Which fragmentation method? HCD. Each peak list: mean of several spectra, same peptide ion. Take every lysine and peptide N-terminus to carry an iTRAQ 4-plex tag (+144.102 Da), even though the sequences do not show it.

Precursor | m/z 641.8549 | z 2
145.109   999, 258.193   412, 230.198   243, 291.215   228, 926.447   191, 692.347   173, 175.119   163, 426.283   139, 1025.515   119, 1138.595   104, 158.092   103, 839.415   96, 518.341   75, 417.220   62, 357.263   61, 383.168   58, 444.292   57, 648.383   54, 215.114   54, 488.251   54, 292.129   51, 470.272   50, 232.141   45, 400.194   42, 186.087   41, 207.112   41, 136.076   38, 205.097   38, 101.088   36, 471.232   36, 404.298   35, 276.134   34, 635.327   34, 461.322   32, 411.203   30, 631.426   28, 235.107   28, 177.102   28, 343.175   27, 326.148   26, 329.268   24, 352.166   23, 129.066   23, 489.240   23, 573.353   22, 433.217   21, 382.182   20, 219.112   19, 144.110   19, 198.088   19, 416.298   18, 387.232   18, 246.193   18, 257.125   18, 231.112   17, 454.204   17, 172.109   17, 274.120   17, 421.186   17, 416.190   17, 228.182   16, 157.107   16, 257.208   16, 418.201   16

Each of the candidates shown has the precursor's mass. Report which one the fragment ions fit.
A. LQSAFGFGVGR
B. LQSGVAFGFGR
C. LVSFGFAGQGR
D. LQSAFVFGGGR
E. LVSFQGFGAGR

C.

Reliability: 99%
What each peak is:
| m/z | ion |
|---|---|
| 175.119 | y1 |
| 232.141 | y2 |
| 417.220 | y4 |
| 635.327 | y6 |
| 692.347 | y7 |
| 839.415 | y8 |
| 926.447 | y9 |
| 1025.515 | y10 |
| 258.193 | b1 |
| 357.263 | b2 |
| 444.292 | b3 |
| 648.383 | b5 |
| 157.107 | y1-H2O |
| 158.092 | y1-NH3 |
| 215.114 | y2-NH3 |
| 343.175 | y3-NH3 |
| 400.194 | y4-NH3 |
| 471.232 | y5-NH3 |
| 426.283 | b3-H2O |
| 573.353 | b4-H2O |
| 230.198 | a1 |
| 329.268 | a2 |
| 416.298 | a3 |
| 129.066 | internal AG |
| 177.102 | internal FG-CO |
| 186.087 | internal GQ |
| 205.097 | internal FG |
| 207.112 | internal SF-CO |
| 219.112 | internal FA |
| 235.107 | internal SF |
| 257.125 | internal AGQ |
| 274.120 | internal SFG-H2O |
| 276.134 | internal GFA |
| 292.129 | internal SFG |
| 352.166 | internal FGF |
| 145.109 | cleaved tag |